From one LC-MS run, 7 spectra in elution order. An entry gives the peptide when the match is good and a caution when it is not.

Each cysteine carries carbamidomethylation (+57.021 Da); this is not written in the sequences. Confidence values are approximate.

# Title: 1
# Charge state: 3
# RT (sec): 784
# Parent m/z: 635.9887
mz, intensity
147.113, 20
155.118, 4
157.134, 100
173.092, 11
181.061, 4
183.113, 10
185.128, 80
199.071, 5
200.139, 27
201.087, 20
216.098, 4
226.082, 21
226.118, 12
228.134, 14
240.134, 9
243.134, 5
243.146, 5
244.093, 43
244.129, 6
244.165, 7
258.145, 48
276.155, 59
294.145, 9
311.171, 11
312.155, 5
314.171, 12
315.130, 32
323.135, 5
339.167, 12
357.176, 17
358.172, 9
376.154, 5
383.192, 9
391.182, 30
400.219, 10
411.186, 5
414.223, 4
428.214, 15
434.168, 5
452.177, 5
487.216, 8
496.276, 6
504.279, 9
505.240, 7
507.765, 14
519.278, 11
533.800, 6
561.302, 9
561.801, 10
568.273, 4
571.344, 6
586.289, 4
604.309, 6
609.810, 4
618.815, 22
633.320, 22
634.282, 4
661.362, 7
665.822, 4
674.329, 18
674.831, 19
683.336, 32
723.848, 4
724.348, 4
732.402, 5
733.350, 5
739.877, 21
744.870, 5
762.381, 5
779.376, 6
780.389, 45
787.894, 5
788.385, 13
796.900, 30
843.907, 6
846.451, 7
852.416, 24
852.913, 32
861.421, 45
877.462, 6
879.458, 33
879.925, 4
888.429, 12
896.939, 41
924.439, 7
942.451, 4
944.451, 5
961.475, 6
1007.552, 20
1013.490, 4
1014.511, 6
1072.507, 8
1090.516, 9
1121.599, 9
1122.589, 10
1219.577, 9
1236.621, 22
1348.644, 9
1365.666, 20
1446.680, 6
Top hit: LAENIEN[+0.9840]NKVFNKDEK
Chance of being right: 75%
Could also be: LAENIENN[+0.9840]KVFNKDEK [25%]
Too few site-determining ions to place the modification firmly.
What each peak is under the best match:
147.113  y1
157.134  a2
173.092  internal-AE-CO
185.128  b2
200.139  internal-NI-CO
201.087  internal-AE
216.098  internal-EN-CO
226.082  internal-EN-H2O
228.134  internal-NI
243.134  internal-IE
243.146  internal-NK
244.093  internal-EN
244.129  internal-KD
258.145  y2-H2O
276.155  y2
314.171  b3
315.130  internal-AEN
339.167  internal-ENI-H2O
357.176  internal-ENI
358.172  internal-N[+0.9840]NK
391.182  y3
400.219  a4
411.186  b4-NH3
428.214  b4
487.216  internal-EN[+0.9840]NK
504.279  y8++
505.240  internal-FNKD
519.278  y4
561.302  y9++
561.801  y9++ 13C
609.810  y10-H2O++
618.815  y10++
633.320  y5
674.329  y11-H2O++
674.831  y11-H2O++ 13C
683.336  y11++
739.877  y12++
762.381  y6-H2O
780.389  y6
787.894  y13-H2O++
788.385  y13-NH3++
796.900  y13++
852.416  y14-H2O++
852.913  y14-NH3++
861.421  y14++
879.458  y7
888.429  y15-NH3++
896.939  y15++
1007.552  y8
1121.599  y9
1236.621  y10
1348.644  y11-NH3
1365.666  y11

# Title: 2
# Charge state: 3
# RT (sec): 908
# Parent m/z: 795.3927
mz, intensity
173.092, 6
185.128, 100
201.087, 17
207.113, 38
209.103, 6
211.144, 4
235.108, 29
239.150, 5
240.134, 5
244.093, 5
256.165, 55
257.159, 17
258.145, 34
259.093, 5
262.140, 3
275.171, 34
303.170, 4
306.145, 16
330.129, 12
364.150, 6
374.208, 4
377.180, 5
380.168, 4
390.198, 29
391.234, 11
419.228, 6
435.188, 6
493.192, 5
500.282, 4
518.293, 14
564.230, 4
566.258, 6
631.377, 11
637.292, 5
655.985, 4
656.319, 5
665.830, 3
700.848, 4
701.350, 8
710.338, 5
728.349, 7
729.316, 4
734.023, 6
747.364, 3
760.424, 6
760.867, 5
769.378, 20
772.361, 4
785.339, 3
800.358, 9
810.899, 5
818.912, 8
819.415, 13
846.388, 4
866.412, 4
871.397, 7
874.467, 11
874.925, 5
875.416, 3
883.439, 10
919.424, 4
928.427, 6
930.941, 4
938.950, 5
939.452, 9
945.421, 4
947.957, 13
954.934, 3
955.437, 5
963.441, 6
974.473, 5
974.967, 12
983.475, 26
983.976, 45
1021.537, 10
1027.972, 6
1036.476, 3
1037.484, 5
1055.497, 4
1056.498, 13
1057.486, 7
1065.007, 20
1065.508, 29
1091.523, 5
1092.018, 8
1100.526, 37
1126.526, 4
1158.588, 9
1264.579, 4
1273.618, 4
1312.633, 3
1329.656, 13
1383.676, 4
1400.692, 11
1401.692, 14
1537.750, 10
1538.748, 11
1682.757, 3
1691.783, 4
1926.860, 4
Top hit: AIAYAEQ[+0.9840]VHAGNHFNELKDQK
Chance of being right: 95%
What each peak is:
173.092  internal-AE-CO
185.128  b2
201.087  internal-AE
207.113  internal-AY-CO
209.103  internal-HA
235.108  internal-AY
244.093  internal-NE
256.165  b3
257.159  y2-H2O
258.145  y2-NH3
259.093  internal-EQ[+0.9840]
275.171  y2
306.145  internal-AYA
330.129  internal-AEQ[+0.9840]
364.150  internal-YAE
380.168  internal-HAGN
390.198  y3
391.234  a4
419.228  b4
435.188  internal-AYAE
493.192  internal-YAEQ[+0.9840]
500.282  y4-H2O
518.293  y4
631.377  y5
700.848  y12++
710.338  y18+++
734.023  y19+++
760.424  y6
760.867  y13-NH3++
769.378  y13++
818.912  y14++
819.415  y14++ 13C
874.467  y7
874.925  y15-NH3++
883.439  y15++
938.950  y16-H2O++
939.452  y16-H2O++ 13C
947.957  y16++
974.473  y17-H2O++
974.967  y17-NH3++
983.475  y17++
983.976  y17++ 13C
1021.537  y8
1056.498  y18-NH3++
1065.007  y18++
1065.508  y18++ 13C
1091.523  y19-H2O++
1092.018  y19-NH3++
1100.526  y19++
1158.588  y9
1312.633  y11-NH3
1329.656  y11
1383.676  y12-NH3
1400.692  y12
1401.692  y12 13C
1537.750  y13
1538.748  y13 13C

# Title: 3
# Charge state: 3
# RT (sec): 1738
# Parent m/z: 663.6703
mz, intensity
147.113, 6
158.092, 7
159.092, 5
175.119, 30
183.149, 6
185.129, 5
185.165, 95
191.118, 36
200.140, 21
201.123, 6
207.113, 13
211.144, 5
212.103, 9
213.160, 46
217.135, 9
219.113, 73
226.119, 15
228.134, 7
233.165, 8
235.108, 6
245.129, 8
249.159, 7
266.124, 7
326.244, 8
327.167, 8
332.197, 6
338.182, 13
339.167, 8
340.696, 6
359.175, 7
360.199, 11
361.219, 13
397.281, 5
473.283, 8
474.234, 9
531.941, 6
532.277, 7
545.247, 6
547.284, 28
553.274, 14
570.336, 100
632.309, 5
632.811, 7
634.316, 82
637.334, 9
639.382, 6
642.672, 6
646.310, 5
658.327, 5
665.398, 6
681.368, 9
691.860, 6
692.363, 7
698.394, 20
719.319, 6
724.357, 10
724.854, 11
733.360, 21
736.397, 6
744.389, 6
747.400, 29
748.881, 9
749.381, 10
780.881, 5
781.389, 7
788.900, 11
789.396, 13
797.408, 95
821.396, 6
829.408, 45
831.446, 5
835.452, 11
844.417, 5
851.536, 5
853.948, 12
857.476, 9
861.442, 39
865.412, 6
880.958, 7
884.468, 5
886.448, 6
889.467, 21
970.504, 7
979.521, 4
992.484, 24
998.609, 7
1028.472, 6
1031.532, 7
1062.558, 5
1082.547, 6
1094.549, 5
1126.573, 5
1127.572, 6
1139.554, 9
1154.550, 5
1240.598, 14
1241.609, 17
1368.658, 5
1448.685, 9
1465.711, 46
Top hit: FALPNSEIM[+15.9949]IHQPLGGAR plus a sodium ion in place of a proton (+21.982 Da), site not determined
Chance of being right: 90%
What each peak is:
158.092  y1-NH3
175.119  y1
191.118  a2
219.113  b2
228.134  internal-LGG
332.197  b3
360.199  y4
473.283  y5
553.274  y15+++
570.336  y6
646.310  b11++
681.368  y7-NH3
698.394  y7
748.881  y14-CH4SO++
749.381  y14-CH4SO++ 13C
780.881  y14++
781.389  y14++ 13C
797.408  y15-CH4SO++
829.408  y15++
835.452  y8
1154.550  b10

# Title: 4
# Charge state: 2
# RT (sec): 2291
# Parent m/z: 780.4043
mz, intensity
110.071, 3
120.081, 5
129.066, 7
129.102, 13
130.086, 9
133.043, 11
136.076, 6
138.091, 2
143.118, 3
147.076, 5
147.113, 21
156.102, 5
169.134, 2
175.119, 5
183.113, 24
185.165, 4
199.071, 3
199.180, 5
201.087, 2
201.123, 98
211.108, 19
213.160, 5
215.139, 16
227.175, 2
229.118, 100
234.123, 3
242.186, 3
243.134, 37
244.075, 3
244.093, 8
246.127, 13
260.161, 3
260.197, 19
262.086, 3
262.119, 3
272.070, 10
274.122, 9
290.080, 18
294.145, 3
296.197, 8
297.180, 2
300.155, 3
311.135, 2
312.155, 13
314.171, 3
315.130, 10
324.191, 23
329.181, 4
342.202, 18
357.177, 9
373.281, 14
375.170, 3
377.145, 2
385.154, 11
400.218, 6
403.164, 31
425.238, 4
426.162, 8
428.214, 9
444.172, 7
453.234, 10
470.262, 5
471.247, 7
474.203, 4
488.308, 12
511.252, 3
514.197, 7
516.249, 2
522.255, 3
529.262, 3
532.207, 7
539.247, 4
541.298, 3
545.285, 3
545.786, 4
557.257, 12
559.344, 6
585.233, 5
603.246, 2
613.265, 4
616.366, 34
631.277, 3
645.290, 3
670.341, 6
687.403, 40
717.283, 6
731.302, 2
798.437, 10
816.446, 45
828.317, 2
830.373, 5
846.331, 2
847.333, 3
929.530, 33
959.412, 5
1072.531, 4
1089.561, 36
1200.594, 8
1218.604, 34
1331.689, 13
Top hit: unassigned

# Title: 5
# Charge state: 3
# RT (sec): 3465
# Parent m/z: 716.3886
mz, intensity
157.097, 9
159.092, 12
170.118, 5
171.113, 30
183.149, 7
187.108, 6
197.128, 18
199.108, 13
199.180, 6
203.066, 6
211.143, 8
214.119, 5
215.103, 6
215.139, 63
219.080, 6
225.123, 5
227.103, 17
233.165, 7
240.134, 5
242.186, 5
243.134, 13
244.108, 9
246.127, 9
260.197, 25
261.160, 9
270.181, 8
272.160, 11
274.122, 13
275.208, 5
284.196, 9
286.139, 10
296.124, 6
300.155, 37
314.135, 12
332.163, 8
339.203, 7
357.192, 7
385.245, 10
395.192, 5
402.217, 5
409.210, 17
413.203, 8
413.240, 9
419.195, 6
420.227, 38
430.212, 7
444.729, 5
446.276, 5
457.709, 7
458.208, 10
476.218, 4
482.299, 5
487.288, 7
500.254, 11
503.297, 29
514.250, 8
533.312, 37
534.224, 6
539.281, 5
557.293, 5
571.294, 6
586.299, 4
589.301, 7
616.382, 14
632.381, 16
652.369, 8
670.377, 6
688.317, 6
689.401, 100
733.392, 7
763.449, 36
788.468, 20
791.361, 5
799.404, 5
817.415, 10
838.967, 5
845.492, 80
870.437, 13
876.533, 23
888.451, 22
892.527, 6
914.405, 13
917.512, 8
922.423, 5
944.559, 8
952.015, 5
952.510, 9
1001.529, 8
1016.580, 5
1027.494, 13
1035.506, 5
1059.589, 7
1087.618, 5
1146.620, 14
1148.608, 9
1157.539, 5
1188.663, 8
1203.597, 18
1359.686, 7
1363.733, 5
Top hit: ELPESVKDEEIIFLGWLK isolated at M+2
Chance of being right: 99%
What each peak is:
159.092  immonium W
215.139  a2
225.123  b2-H2O
242.186  y2-H2O
243.134  b2
260.197  y2
296.124  internal-PES-H2O
314.135  internal-PES
357.192  internal-LGW
413.203  internal-PESV
446.276  y3
503.297  y4
514.250  b9++
616.382  y5
763.449  y6
838.967  y14++
876.533  y7
952.015  y16++
952.510  y16++ 13C
1027.494  b9

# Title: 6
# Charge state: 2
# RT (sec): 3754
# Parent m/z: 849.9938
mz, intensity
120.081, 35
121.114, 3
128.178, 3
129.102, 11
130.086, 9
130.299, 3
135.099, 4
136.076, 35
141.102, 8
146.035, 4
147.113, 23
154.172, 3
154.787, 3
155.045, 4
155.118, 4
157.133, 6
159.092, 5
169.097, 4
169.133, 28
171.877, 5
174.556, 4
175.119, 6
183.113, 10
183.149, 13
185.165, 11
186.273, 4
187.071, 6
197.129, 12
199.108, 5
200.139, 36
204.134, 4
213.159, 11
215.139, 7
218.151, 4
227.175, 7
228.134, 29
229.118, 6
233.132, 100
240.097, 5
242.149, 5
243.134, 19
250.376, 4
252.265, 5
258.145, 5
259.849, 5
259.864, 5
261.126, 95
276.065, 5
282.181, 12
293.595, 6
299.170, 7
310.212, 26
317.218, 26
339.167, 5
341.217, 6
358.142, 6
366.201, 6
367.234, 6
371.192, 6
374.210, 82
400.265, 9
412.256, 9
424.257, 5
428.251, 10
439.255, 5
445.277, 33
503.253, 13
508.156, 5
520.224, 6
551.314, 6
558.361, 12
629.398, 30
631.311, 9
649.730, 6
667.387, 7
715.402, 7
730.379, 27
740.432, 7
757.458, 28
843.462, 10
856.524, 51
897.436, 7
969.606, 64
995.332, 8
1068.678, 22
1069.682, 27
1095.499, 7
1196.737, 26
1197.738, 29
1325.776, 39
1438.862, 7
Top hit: not identified

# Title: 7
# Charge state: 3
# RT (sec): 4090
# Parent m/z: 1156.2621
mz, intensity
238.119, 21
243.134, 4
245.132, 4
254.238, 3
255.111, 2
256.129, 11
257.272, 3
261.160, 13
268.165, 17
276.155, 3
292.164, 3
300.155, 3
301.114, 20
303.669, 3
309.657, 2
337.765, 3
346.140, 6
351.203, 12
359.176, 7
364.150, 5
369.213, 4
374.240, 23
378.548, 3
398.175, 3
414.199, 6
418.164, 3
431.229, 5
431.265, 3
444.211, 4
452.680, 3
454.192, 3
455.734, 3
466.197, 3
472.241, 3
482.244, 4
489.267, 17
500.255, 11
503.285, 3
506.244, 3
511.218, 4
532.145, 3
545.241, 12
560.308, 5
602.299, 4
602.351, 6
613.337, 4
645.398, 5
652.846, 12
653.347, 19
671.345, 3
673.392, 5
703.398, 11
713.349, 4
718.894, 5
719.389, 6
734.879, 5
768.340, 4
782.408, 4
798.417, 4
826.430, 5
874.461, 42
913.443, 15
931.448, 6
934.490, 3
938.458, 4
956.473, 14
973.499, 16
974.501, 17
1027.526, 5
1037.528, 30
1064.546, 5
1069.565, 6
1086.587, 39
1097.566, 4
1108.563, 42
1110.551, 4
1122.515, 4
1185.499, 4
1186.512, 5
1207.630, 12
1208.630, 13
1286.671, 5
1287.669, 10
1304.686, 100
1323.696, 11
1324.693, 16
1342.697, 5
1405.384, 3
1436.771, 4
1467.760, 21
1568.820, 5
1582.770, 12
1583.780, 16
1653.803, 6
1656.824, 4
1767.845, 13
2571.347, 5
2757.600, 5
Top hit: FLLEGLNGELPASIMINADYPVAYGNTLDNLK isolated at M+1
Chance of being right: 99%
What each peak is:
238.119  internal-PAS-H2O
243.134  internal-LE
245.132  internal-IM
256.129  internal-PAS
261.160  b2
268.165  internal-PVA
300.155  internal-LEG
301.114  internal-NGE
359.176  internal-MIN
369.213  internal-LPAS
374.240  b3
414.199  internal-EGLN
431.229  internal-YPVA
444.211  internal-NTLD
472.241  y4-NH3
489.267  y4
500.255  internal-PASIM
503.285  b4
560.308  b5
602.351  y5
613.337  internal-PASIMI
645.398  a6
652.846  y12++
653.347  y12++ 13C
673.392  b6
703.398  y6
874.461  y8
956.473  b9-NH3
973.499  b9
974.501  b9 13C
1037.528  y9
1069.565  b10-NH3
1086.587  b10
1108.563  y10
1207.630  y11
1208.630  y11 13C
1286.671  y12-H2O
1287.669  y12-NH3
1304.686  y12
1323.696  b13-H2O
1324.693  b13-H2O 13C
1436.771  b14-H2O
1467.760  y13
1582.770  y14
1583.780  y14 13C
1653.803  y15
1767.845  y16

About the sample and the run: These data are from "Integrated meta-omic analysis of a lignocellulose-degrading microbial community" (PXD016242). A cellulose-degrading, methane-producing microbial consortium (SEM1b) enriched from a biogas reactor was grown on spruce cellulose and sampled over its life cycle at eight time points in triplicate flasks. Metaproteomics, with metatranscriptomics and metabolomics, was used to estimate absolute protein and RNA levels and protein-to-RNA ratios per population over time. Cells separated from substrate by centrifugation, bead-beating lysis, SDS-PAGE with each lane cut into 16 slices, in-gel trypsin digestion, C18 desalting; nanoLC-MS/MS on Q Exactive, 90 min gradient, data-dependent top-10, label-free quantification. The sample: organism: SEM1b microbial consortium (Ruminiclostridium thermocellum, Coprothermobacter proteolyticus, Methanothermobacter thermautotrophicus and others); material: cells from culture; medium: spruce cellulose medium; time: 13 h. Digest: trypsin. Instrument: Q Exactive, HCD.